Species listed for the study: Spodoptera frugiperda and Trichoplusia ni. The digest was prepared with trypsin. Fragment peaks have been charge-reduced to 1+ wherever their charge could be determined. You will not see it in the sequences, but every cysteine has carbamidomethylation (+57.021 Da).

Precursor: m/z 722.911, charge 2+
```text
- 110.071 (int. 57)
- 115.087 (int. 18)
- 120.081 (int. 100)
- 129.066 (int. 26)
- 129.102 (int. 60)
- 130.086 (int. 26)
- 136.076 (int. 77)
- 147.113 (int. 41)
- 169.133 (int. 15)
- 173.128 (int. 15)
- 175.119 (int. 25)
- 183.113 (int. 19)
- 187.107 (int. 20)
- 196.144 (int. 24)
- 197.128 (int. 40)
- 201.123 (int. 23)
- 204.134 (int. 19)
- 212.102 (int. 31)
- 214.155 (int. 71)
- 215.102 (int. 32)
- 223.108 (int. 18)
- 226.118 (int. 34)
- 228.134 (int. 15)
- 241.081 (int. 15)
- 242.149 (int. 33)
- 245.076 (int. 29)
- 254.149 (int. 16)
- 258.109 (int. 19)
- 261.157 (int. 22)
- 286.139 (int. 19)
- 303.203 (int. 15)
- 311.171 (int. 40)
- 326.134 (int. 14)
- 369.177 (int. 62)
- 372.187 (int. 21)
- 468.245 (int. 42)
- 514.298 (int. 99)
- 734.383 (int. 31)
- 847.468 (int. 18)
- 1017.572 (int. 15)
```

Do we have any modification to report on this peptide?
No, none to report.

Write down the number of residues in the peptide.
Number of residues: 14.

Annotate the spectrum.
| m/z | ion |
|---|---|
| 147.113 | y1 |
| 204.134 | y2 |
| 303.203 | y3 |
| 514.298 | y5 |
| 734.383 | y7 |
| 847.468 | y8 |
| 1017.572 | y10 |
| 242.149 | b2 |
| 129.102 | y1-H2O |
| 130.086 | y1-NH3 |
| 187.107 | y2-NH3 |
| 311.171 | b3-H2O |
| 468.245 | b5-NH3 |
| 214.155 | a2 |
| 173.128 | internal-IS-CO |
| 183.113 | internal-IS-H2O |
| 201.123 | internal-IS |
| 212.102 | internal-PN |
| 136.076 | Y immonium |

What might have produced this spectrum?
QISVGLIGYPNVGK (very strong)

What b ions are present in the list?
b2.